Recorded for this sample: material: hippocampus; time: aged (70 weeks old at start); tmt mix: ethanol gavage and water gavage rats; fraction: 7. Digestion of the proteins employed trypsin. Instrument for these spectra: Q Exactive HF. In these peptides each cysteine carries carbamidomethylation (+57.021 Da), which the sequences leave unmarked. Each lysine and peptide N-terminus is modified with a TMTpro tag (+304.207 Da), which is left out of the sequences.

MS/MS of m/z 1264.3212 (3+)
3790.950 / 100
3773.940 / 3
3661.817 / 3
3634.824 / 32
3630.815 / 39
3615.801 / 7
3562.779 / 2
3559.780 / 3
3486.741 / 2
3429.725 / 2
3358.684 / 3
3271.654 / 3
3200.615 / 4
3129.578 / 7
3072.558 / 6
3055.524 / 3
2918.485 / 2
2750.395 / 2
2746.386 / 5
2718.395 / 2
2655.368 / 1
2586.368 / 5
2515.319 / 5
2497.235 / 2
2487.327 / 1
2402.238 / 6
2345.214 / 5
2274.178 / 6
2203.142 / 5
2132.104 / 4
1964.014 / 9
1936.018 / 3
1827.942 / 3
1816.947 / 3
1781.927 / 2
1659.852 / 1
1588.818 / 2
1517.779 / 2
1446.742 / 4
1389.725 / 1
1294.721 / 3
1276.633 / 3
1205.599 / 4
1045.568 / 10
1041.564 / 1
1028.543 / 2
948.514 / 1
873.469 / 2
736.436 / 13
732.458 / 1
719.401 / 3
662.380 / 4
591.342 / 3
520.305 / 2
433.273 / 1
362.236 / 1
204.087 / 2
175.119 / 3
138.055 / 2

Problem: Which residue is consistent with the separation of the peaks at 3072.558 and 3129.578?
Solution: The distance between the peaks is 57.020, which fits the residue mass of glycine (G), 57.021.

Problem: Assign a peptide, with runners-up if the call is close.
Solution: GASAAGPGPAPRPPPCAFPAAAAGLACPPDYSLVVR
Confidence: secure, 99%
Other possibilities: none

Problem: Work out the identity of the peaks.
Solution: precursor = 3790.950; y6 = 736.436; y9 = 1045.568; b18 = 1964.014; y31 = 3129.578; y30 = 3072.558; b24 = 2402.238; b22 = 2274.178; b21 = 2203.142; b27 = 2746.386; b25 = 2515.319; b26 = 2586.368; b23 = 2345.214; y32 = 3200.615; y13 = 1446.742; y10 = 1205.599; b5 = 662.380; b20 = 2132.104; a18 = 1936.018; y11 = 1276.633; y18 = 1827.942; y34 = 3358.684; b6 = 719.401; y33 = 3271.654; y1 = 175.119; b17 = 1816.947; b30 = 3055.524; b12 = 1294.721; b4 = 591.342; y26 = 2750.395; y14 = 1517.779; y15 = 1588.818; y35 = 3429.725; a27 = 2718.395; y24 = 2497.235; y28 = 2918.485; y9-NH3 = 1028.543; b3 = 520.305; b8 = 873.469; b10 = 1041.564; y8 = 948.514; b2 = 433.273; y12 = 1389.725; y16 = 1659.852; b1 = 362.236; a25 = 2487.327

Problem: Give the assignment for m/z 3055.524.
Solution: The m/z 3055.524 peak is b30, meaning the first 30 residues (GASAAGPGPAPRPPPCAFPAAAAGLACPPD), charge 1+.

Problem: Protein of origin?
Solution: Gap junction gamma-2 protein (Gjc2, Q80XF7), residues 302 to 337.